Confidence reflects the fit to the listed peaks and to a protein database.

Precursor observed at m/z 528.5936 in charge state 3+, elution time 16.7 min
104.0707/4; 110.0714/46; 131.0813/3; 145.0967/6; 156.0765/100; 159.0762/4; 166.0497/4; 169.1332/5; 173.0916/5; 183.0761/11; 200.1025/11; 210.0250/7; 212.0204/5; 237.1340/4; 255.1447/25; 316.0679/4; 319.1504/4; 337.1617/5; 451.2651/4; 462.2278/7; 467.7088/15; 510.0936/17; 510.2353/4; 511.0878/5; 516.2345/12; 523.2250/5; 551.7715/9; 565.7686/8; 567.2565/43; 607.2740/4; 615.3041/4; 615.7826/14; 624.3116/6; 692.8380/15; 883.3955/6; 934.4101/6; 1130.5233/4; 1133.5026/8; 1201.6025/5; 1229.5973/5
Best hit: AQHGRPQDENPVVH
Match confidence: confident, 99%
PTMs: none | Chemical formula: C66H102N24O22 | Theoretical neutral mass: 1582.7601 Da | Precursor error: -0.7 ppm | Matched intensity: 70% | Bond coverage: 7 of 13 | Neutral mass: 1582.759 Da | Specificity: one end was not made by the enzyme | Order not shown by the fragments: A1-Q2, G4-E9
Identified fragments:
y1: 156.08
Imm-H: 110.07
b10 2+: 567.26
y2: 255.14
y12 2+: 692.84
b11 2+: 615.78
b2-NH3: 183.08
b2: 200.10
b10: 1133.50
y12 3+: 462.23
y11 2+: 624.31
y11-H2O: 1229.60
b3: 337.16
y11-H2O 2+: 615.30
b9 2+: 510.24
b11-NH3 2+: 607.27
b3-H2O: 319.15
y4: 451.27
y2-H2O: 237.13

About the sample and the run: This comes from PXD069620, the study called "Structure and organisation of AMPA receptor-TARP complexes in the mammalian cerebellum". The sample under study is from Sus scrofa domesticus. Sample details: material: cerebellar synaptosome AMPA receptor complexes; treatment: GluA4 nanobody (Nb74) pull-down. The enzyme used for digestion was trypsin. Precursors were fragmented using HCD; instrument: Q Exactive Plus.